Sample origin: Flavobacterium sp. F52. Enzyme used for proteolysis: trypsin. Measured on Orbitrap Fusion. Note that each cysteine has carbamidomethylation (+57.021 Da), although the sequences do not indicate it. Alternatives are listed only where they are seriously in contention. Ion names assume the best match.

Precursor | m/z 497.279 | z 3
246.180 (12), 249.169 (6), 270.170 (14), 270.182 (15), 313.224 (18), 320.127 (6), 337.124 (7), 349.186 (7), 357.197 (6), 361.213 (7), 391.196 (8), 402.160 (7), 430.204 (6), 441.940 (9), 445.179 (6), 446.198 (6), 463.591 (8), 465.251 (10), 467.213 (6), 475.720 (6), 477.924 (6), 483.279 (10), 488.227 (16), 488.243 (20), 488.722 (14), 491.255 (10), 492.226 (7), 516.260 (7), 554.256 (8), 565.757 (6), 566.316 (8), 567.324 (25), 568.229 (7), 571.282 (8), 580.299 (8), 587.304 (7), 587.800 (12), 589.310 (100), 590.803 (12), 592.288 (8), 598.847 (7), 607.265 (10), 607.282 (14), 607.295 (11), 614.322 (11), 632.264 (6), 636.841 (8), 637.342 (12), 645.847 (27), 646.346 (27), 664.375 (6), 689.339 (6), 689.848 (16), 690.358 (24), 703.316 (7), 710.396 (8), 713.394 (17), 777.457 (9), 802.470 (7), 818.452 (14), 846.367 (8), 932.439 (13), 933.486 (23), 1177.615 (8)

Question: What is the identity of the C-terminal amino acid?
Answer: Lysine, symbol K.

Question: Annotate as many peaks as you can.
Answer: 246.18 -> y2; 270.17 -> b5-H2O^2; 313.22 -> b3; 361.21 -> y3; 391.20 -> internal FDK; 580.30 -> y10-H2O^2; 589.31 -> y5; 614.32 -> b11-NH3^2; 636.84 -> y11-H2O^2; 637.34 -> y11-NH3^2; 645.85 -> y11^2; 646.35 -> y11^2 isotope; 690.36 -> y6; 818.45 -> y7; 933.49 -> y8; 1177.62 -> y10

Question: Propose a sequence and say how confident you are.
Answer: {"AKLPFDKTDLDVK": 0.99}

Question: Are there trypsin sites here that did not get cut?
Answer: The peptide has 2, after K2 and K7.

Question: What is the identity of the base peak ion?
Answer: Peak m/z 589.310 -> y5: the last 5 residues (DLDVK), charge 1+.